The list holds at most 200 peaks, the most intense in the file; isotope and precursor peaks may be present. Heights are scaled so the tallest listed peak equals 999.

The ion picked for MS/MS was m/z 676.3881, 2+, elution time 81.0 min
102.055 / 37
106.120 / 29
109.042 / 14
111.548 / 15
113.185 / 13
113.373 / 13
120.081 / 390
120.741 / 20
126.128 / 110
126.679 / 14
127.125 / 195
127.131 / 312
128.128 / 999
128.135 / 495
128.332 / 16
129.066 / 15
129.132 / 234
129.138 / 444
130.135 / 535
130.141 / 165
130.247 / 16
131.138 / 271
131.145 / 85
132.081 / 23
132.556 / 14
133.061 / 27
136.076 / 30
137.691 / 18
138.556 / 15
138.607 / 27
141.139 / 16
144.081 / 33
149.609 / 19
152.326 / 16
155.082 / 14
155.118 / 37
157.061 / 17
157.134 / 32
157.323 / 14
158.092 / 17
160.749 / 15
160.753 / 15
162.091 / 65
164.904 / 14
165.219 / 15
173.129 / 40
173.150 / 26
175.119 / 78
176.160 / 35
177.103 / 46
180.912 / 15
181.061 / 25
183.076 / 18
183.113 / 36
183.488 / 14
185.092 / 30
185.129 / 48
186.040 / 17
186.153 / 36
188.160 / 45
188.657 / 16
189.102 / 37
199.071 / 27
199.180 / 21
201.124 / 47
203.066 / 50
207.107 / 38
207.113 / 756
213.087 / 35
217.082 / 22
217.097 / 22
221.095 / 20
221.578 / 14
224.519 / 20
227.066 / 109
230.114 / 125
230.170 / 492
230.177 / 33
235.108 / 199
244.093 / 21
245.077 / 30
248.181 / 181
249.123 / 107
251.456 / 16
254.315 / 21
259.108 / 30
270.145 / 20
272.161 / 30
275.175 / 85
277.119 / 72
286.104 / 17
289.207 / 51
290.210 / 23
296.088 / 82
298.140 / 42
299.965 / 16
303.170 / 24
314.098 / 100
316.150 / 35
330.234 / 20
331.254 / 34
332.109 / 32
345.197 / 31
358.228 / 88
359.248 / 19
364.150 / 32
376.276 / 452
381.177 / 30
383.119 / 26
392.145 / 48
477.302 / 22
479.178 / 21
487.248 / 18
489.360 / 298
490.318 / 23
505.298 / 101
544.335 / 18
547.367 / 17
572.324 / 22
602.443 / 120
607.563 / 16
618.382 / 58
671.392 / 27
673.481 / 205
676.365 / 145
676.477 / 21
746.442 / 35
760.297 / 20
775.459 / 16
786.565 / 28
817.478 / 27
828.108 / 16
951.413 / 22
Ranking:
1) SFEDSIALIK(+229.16) (99%)
Modified residues: a TMT 6/10/11-plex tag on K10
Elemental formula: C59[13C]4H103N12[15N]O19
Error: +1.4 ppm
Explained intensity: 74%
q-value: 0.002
Species: Drosophila melanogaster
Observed mass: 1350.762 Da
Interpreted peaks: 102.055 E immonium, 120.081 F immonium, 126.128 tag reporter, 127.125 tag reporter, 127.131 tag reporter, 128.128 tag reporter, 128.135 tag reporter, 129.132 tag reporter, 129.138 tag reporter, 130.135 tag reporter, 130.141 tag reporter, 131.138 tag reporter, 131.145 tag reporter, 157.134 IA-CO internal, 173.129 SI-CO internal, 183.113 SI-H2O internal, 185.129 IA internal, 201.124 SI internal, 203.066 DS internal, 207.113 a2+, 217.082 ED-CO internal, 217.097 b2-H2O+, 227.066 ED-H2O internal, 230.170 tag ion, 235.108 b2+, 245.077 ED internal, 249.123 FE-CO internal, 259.108 FE-H2O internal, 272.161 SIA internal, 277.119 FE internal, 298.140 DSI-H2O internal, 314.098 EDS-H2O internal, 316.150 DSI internal, 332.109 EDS internal, 359.248 y1-NH3+, 364.150 b3+, 376.276 y1+, 392.145 FED internal, 479.178 b4+, 489.360 y2+, 602.443 y3+, 673.481 y4+, 786.565 y5+

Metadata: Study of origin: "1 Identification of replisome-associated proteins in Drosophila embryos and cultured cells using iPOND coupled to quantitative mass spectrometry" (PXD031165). Source organism: Drosophila melanogaster. The sample: material: whole embryos; time: 3-5 h after egg laying (post-MZT); extract: iPOND streptavidin pull-down of EdU-labelled nascent chromatin; multiplexed conditions: EdU pulse and thymidine chase replicates. The enzyme used for digestion was trypsin. Fragmentation was done with HCD.